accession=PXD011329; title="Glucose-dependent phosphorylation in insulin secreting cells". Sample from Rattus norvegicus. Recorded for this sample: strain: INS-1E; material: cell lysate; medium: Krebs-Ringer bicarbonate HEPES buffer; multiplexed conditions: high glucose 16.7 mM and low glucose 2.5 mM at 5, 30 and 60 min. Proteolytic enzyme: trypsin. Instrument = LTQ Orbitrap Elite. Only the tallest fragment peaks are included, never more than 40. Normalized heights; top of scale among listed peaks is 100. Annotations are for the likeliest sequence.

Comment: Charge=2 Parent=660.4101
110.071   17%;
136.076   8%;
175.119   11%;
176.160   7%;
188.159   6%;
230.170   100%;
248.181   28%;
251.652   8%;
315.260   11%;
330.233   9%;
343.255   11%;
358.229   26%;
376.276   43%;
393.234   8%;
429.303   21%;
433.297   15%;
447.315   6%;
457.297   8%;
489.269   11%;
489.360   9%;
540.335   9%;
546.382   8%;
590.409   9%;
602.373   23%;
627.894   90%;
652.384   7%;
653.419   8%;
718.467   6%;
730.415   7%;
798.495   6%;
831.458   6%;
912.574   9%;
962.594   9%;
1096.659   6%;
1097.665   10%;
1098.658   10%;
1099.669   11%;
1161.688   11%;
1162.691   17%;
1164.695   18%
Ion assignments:
376.276,y1 +K(+229.16)
489.360,y2 +L
590.409,y3 +T
718.467,y4 +Q
962.594,y6 +ML
358.229,b1 +(+229.16)-Q
489.269,b2 +M
730.415,b4 +LQ
831.458,b5 +T
330.233,a1
230.170,whole tag
Interpretation: (+229.16)-QMLQTLK(+229.16)
Confidence: confident
Monoisotopic mass: 1318.8048 Da
Share of listed intensity explained: 37%
Bonds covered: 6 of 6
Organism: Rattus norvegicus
Precursor neutral mass: 1318.806 Da